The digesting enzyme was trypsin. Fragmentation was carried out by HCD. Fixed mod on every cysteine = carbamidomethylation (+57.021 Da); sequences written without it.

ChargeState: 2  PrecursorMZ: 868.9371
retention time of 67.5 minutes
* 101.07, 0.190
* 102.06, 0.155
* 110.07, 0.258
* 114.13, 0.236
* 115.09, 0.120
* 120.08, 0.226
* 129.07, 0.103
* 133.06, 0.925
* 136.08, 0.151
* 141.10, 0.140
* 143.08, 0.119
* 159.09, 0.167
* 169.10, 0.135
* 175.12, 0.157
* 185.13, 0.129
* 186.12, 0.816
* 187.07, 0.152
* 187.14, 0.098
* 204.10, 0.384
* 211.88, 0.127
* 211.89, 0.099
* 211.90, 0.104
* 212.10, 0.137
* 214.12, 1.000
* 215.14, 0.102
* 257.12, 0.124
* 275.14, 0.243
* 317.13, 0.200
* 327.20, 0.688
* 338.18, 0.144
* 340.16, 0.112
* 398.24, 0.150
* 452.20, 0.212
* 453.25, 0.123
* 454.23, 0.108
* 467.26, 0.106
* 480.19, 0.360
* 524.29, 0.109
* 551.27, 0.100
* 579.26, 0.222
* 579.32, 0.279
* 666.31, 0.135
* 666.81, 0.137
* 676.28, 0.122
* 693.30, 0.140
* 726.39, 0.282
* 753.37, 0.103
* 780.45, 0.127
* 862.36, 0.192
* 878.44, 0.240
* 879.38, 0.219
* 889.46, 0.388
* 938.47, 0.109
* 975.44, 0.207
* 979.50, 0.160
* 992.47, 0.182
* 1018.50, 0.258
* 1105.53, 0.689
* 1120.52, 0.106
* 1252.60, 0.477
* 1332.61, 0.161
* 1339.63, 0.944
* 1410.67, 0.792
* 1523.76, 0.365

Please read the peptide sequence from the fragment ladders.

Taking the precursor at m/z 868.9371 with its charge of 2+, we get a neutral mass of 1735.860 Da.

y series (read from the C-terminus; start 19.018, water plus a proton):
y1 175.12: +156.10 = R
y2 338.18: +163.06 = Y
y ion 579.32: +241.14 = a gap (could be L/I + Q, in either order)
y ion 726.39: +147.07 = F
y ion 889.46: +163.07 = Y
y ion 1018.50: +129.04 = E
y ion 1105.53: +87.03 = S
y ion 1252.60: +147.07 = F
y ion 1339.63: +87.03 = S
y ion 1410.67: +71.04 = A
y ion 1523.76: +113.09 = L/I
Gap from the last y ion to MH+: 213.11 = a gap (could be G + R, or N + V, in either order)

b ions: N-terminus first, starting mass one proton (1.007):
b2 214.12: +213.11 = a gap (could be G + R, or N + V, in either order)
b3 327.20: +113.08 = L/I
b4 398.24: +71.04 = A

That gives (213.11 Da)LASFSEYF(241.14 Da)YR; these steps do not settle the rest. L stands for leucine or isoleucine, which have the same mass.

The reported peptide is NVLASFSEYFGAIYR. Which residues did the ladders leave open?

Gap 213.11 -> NV (213.111)
Gap 241.14 -> GAI (241.143)
The peptide's calculated mass is 1735.857 Da.

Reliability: 99%
Explained peaks: 214.12 b(2), 1339.63 y(11), 186.12 a(2), 1410.67 y(12), 1105.53 y(9), 327.20 b(3), 1252.60 y(10), 889.46 y(7), 1523.76 y(13), 726.39 y(6), 579.32 y(5), 1018.50 y(8), 120.08 imm. F, 101.07 int. GA-CO, 175.12 y(1), 102.06 imm. E, 136.08 imm. Y, 398.24 b(4), 338.18 y(2), 185.13 int. LA, 467.26 b(5)-H2O, 129.07 int. GA